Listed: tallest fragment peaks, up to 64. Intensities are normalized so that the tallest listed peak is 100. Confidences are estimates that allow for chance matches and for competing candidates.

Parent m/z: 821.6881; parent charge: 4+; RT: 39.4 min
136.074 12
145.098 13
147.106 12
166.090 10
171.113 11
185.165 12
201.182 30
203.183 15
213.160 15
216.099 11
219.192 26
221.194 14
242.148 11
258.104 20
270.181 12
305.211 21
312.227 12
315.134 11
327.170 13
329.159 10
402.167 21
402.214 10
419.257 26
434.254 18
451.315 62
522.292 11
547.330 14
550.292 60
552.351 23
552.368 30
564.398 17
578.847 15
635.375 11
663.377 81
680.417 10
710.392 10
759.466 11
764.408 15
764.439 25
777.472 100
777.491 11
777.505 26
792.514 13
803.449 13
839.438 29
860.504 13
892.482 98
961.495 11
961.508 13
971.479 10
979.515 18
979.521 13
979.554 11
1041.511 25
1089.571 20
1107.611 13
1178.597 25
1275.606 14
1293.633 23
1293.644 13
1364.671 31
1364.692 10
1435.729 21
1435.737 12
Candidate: [iTRAQ8plex]-NMITGASQADAAVLVVAATDGVM[Oxidation]PQTK[iTRAQ8plex]
Confidence: near certain, 99%
PTMs: an iTRAQ 8-plex tag on the N-terminus, oxidation on M23 and an iTRAQ 8-plex tag on K27
Monoisotopic mass: 3282.7413 Da
Mass error: -5.5 ppm
Explained intensity: 59%
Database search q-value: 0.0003
Precursor neutral mass: 3282.723 Da
Residues whose order the peaks leave open: G5-A6, Q8-A9, V13-M23
Assignments: int. AV 171.113; int. VL-CO 185.165; int. VL 213.160; int. SQ 216.099; int. AAV 242.148; int. VVA 270.181; cleaved tag 305.211; int. VLV 312.227; b1 419.257; y1 451.315; a2 522.292; b2 550.292; y2 552.368; a3 635.375; b3 663.377; y3 680.417; y4-H2O 759.466; b4 764.439; y4 777.472; b5-H2O 803.449; b6 892.482; b7-H2O 961.508; b7 979.521; b8-H2O 1089.571; b9 1178.597; b10-H2O 1275.606; b10 1293.644; b11 1364.671; b12 1435.729

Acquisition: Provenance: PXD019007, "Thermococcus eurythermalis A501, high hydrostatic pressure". Sample species: Thermococcus eurythermalis. The peptides result from digestion with trypsin. Mass spectrometer used: TripleTOF 5600.